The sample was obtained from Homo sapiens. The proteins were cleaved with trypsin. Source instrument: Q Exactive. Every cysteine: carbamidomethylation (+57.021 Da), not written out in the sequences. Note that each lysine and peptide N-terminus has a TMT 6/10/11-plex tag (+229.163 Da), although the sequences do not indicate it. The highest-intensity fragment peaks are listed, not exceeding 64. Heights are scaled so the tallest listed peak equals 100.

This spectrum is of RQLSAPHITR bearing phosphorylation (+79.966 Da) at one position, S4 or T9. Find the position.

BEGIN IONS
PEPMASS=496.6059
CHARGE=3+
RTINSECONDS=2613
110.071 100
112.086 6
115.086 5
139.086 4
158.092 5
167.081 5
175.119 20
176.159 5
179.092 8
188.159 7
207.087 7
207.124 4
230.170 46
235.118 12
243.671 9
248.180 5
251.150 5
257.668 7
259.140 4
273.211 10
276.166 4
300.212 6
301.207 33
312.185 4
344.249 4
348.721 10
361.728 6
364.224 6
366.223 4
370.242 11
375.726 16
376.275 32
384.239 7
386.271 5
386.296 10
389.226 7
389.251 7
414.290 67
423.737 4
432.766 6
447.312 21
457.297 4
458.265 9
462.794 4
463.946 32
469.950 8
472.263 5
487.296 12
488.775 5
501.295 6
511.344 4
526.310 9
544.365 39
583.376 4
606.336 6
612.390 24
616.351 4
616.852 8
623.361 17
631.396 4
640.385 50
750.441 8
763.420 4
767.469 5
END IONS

The modification is assigned to S4: RQLS[Phospho]APHITR. S4, not T9, is consistent with y3 at 389.251, y4 at 526.310 and y5 at 623.361.

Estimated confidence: 99%
Identified fragments:
m/z 110.07: imm(H)
m/z 230.17: tag ion
m/z 463.95: precursor-H3PO4+++
m/z 175.12: y1
m/z 623.36: y5
m/z 348.72: b4-H3PO4++
m/z 526.31: y4
m/z 257.67: b2++
m/z 389.25: y3
m/z 384.24: b5-H3PO4++
m/z 501.30: b7-H3PO4++
m/z 432.77: b6-H3PO4++
m/z 112.09: imm(R-NH3)
m/z 606.34: y5-NH3
m/z 158.09: y1-NH3
m/z 386.27: b1
m/z 767.47: b5-H3PO4
m/z 763.42: y7-H3PO4
m/z 312.19: y5++
m/z 259.14: y2-NH3
m/z 276.17: y2